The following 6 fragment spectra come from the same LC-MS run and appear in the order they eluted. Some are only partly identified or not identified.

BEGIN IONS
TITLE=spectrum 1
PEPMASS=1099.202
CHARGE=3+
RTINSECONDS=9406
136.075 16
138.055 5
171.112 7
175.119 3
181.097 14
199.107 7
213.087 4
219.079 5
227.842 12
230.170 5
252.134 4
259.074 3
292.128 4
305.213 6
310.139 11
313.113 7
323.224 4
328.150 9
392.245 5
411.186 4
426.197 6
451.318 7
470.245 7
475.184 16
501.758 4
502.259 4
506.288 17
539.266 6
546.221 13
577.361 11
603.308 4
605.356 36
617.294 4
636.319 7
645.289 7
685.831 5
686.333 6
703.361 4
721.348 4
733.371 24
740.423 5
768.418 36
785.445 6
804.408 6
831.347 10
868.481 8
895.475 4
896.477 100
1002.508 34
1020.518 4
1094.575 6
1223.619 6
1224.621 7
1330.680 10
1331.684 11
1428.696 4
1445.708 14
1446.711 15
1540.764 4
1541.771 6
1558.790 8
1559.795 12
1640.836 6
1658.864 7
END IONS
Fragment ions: y1 (175.12); y4 (470.25); y7 (831.35); b1 (392.25); b2 (506.29); b3 (605.36); b4 (768.42); b5 (896.48); b7 (1094.58); b8 (1223.62); b11 (1540.76); y5-H3PO4 (539.27); y6-H3PO4 (636.32); y7-H3PO4 (733.37); y8-H3PO4 (804.41); y10-H3PO4 (1002.51); y10-H3PO4^2 (501.76); y14-H3PO4 (1330.68); y15-H3PO4 (1445.71); y16-H3PO4 (1558.79); a3 (577.36); a4 (740.42); a5 (868.48); int. AV (171.11); int. PT-H2O (181.10); int. PT (199.11); int. M(+15.99)A (219.08); int. YQ (292.13); int. PTE-H2O (310.14); int. PTE (328.15); int. PTEM(+15.99) (475.18); int. PTEM(+15.99)A (546.22); int. PTEM(+15.99)AV (645.29); immonium Y (136.08); intact tag (305.21); y10-H3PO4^2+i (502.26); b8+i (1224.62); y14-H3PO4+i (1331.68); y15-H3PO4+i (1446.71); b11+i (1541.77); y16-H3PO4+i (1559.80)
Rank 1: (+304.21)-SNVYQPTEM(+15.99)AVVLN(+0.98)GGTIPTAPPS(+79.97)HTGR
Conf.: 90%

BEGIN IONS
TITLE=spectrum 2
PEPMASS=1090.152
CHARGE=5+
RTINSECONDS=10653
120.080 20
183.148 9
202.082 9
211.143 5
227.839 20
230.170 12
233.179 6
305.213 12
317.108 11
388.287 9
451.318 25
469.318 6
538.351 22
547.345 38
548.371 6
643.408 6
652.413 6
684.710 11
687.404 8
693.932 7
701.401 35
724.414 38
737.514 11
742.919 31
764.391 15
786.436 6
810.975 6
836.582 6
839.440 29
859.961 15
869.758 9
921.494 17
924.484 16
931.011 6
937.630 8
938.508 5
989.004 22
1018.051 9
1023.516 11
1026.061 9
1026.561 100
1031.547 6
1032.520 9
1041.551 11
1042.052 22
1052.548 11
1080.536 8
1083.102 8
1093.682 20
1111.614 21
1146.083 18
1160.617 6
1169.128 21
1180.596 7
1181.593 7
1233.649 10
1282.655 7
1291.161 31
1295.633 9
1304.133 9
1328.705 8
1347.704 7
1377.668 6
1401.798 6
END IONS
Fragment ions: y1 (451.32); y2 (538.35); y4 (724.41); y5 (839.44); y6 (938.51); y7 (1052.55); y8 (1181.59); y9 (1295.63); y11^2 (921.49); y13^2 (1026.56); y13^3 (684.71); y14^2 (1083.10); y15^2 (1111.61); b1 (737.51); b2 (836.58); b3 (937.63); b3^2 (469.32); b7 (1401.80); b7^2 (701.40); b10^2 (859.96); b11^2 (924.48); b12^2 (989.00); b13^2 (1032.52); b15^2 (1146.08); b18^2 (1304.13); b19^2 (1377.67); y13-NH3^2 (1018.05); b5-H3PO4 (1093.68); b5-H3PO4^2 (547.35); b7-H3PO4^2 (652.41); b8-H2O^2 (742.92); b9-H2O^2 (786.44); b10-H3PO4^2 (810.98); b13-H2O^2 (1023.52); b14-H2O^2 (1080.54); b16-H2O^2 (1180.60); int. PI-CO (183.15); int. SN (202.08); int. PI (211.14); int. SND (317.11); immonium F (120.08); intact tag (305.21)
Rank 1: (+304.21)-K(+304.21)VTSS(+79.97)PITSEEESNLSNDFIDENGLPINK(+304.21)NENVN(+0.98)GESK(+304.21)
Conf.: 90%

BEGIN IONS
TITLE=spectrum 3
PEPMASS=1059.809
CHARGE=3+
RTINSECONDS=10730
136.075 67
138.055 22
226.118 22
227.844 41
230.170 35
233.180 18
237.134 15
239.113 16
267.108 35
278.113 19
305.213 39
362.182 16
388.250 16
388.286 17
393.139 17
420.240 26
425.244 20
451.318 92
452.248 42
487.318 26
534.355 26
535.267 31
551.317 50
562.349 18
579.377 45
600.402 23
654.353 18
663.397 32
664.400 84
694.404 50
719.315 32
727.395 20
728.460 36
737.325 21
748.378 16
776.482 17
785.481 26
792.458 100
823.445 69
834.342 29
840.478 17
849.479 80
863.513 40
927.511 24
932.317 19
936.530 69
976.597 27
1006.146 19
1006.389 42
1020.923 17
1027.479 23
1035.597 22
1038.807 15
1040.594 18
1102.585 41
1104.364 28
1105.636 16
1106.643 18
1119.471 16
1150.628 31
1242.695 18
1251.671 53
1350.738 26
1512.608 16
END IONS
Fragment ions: y1 (451.32); y3 (727.40); y4 (840.48); y5 (927.51); y6 (1040.59); b1 (420.24); b2 (535.27); b4 (737.33); y2-CH4SO (534.36); y3-CH4SO (663.40); y4-CH4SO (776.48); y4-NH3 (823.45); y5-CH4SO (863.51); y6-CH4SO (976.60); y7-CH4SO (1105.64); y8-CH4SO (1242.70); b4-H2O (719.32); b5-H2O (834.34); b7-H2O (1006.39); b8-H2O (1119.47); immonium Y (136.08); intact tag (305.21); y7-CH4SO+i (1106.64)
Rank 1: (+304.21)-DDSDN(+0.98)GDINY(+79.97)DYVHELSLEM(+15.99)K(+304.21)
Conf.: 30%
Competing matches: (+304.21)-DDSDNGDINYDY(+79.97)VHELSLEM(+15.99)K(+304.21) selected as M+1 (25%); (+304.21)-DDSDNGDIN(+0.98)Y(+79.97)DYVHELSLEM(+15.99)K(+304.21) (25%); (+304.21)-DDSDNGDINY(+79.97)DYVHELSLEM(+15.99)K(+304.21) selected as M+1 (10%)

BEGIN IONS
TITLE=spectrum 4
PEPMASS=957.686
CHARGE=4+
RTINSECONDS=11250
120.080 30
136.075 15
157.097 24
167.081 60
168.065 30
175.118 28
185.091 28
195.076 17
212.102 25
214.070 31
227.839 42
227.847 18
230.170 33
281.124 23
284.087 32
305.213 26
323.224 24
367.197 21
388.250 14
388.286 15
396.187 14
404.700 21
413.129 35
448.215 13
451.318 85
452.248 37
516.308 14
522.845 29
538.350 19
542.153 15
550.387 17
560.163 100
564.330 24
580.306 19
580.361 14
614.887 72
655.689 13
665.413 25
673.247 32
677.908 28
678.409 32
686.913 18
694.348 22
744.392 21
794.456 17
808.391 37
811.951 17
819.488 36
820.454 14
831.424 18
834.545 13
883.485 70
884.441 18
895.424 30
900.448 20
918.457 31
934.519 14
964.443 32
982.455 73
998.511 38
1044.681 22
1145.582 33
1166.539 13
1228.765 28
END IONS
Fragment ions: y1 (175.12); y5 (834.55); y7 (1044.68); y7^2 (522.85); y9 (1228.77); y9^2 (614.89); b1 (452.25); b2 (580.31); b3 (694.35); b4 (808.39); b5 (895.42); b6 (982.46); b8 (1166.54); y11-H3PO4^2 (677.91); b2-CH4SO (516.31); b4-CH4SO (744.39); b5-CH4SO (831.42); b6-CH4SO (918.46); b6-H2O (964.44); immonium F (120.08); intact tag (305.21); y11-H3PO4^2+i (678.41)
Rank 1: (+304.21)-M(+15.99)QNNSSPSIS(+79.97)PNTSFTS(+79.97)DGS(+79.97)PSPLGGIK(+304.21)R
Conf.: 15%
Competing matches: (+304.21)-M(+15.99)QNNSSPSIS(+79.97)PNTS(+79.97)FTSDGS(+79.97)PSPLGGIK(+304.21)R (15%); (+304.21)-M(+15.99)QNNSSPSIS(+79.97)PNTSFT(+79.97)SDGS(+79.97)PSPLGGIK(+304.21)R (10%); (+304.21)-M(+15.99)QNNSSPSIS(+79.97)PNT(+79.97)SFTSDGS(+79.97)PSPLGGIK(+304.21)R (5%)

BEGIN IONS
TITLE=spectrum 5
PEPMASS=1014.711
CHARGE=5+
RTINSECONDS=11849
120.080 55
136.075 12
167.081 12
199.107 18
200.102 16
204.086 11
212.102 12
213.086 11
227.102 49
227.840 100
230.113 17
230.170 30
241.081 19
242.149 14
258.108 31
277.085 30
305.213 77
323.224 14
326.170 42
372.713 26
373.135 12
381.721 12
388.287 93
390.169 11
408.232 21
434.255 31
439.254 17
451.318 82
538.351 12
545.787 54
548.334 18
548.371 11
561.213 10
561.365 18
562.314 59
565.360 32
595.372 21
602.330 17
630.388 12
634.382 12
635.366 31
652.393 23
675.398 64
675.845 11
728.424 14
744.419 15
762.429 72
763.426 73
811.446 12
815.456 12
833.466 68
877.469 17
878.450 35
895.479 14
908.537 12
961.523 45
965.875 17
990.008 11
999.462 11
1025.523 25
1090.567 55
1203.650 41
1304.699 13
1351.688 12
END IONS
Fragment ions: y1 (451.32); y2 (565.36); y3 (652.39); y5 (895.48); b1 (434.26); b2 (562.31); b3 (675.40); b4 (762.43); b5 (833.47); b6 (961.52); b7 (1090.57); b8 (1203.65); y2-NH3 (548.33); y3-H2O (634.38); y3-NH3 (635.37); y4-NH3 (763.43); y4-H2O^2 (381.72); y5-H2O (877.47); y5-NH3 (878.45); y6-NH3 (1025.52); b4-H2O (744.42); b5-H2O (815.46); int. PE-CO (199.11); int. AQ (200.10); int. TQ-H2O (212.10); int. PE (227.10); int. TQ (230.11); int. QL (242.15); int. QE (258.11); int. PEV (326.17); int. QED (373.14); int. PEVL (439.25); int. QK(+304.21) (561.37); immonium F (120.08); intact tag (305.21)
Rank 1: (+304.21)-EQLSAQELMESGLQIQK(+304.21)S(+79.97)PEPEVLSTQEDLFDQSNK(+304.21) selected as M+1
Conf.: 35%
Competing matches: (+304.21)-EQLSAQELMES(+79.97)GLQIQK(+304.21)SPEPEVLSTQ(+0.98)EDLFDQSNK(+304.21) (15%); (+304.21)-EQLSAQELMES(+79.97)GLQIQK(+304.21)SPEPEVLSTQEDLFDQSNK(+304.21) selected as M+1 (10%); (+304.21)-EQLSAQELMES(+79.97)GLQ(+0.98)IQK(+304.21)SPEPEVLSTQEDLFDQSNK(+304.21) (10%)

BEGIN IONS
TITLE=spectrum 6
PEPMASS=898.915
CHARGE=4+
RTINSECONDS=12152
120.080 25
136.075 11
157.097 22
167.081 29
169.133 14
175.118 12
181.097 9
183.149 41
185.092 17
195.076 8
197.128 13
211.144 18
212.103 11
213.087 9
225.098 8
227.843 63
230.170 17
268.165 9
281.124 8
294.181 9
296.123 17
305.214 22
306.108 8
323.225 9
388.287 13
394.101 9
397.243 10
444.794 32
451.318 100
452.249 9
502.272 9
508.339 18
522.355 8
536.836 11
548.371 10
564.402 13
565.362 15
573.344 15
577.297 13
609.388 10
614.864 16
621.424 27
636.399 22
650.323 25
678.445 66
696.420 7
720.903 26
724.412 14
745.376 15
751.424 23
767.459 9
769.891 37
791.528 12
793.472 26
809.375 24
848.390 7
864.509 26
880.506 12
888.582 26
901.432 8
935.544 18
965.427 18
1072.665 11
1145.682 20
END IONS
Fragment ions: y1 (451.32); y2 (564.40); y3 (621.42); y4 (678.45); y5 (791.53); y6 (888.58); y6^2 (444.79); y8 (1072.67); y8^2 (536.84); b1 (452.25); b4 (809.38); b4-CH4SO (745.38); int. PLG (268.17); immonium F (120.08); intact tag (305.21)
Rank 1: (+304.21)-M(+15.99)QNN(+0.98)S(+79.97)S(+79.97)PSISPNTSFTSDGSPSPLGGIK(+304.21)
Conf.: 45%
Competing matches: (+304.21)-M(+15.99)QN(+0.98)NS(+79.97)S(+79.97)PSISPNTSFTSDGSPSPLGGIK(+304.21) (35%); (+304.21)-M(+15.99)Q(+0.98)NNS(+79.97)S(+79.97)PSISPNTSFTSDGSPSPLGGIK(+304.21) (5%)

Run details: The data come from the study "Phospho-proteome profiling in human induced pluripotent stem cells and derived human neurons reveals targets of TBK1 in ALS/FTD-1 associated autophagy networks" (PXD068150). The biological material was derived from Homo sapiens. Sample conditions: method: TMTpro 18-plex, Orbitrap HCD MS2. Proteins were digested with trypsin. The peptide ions were fragmented by HCD.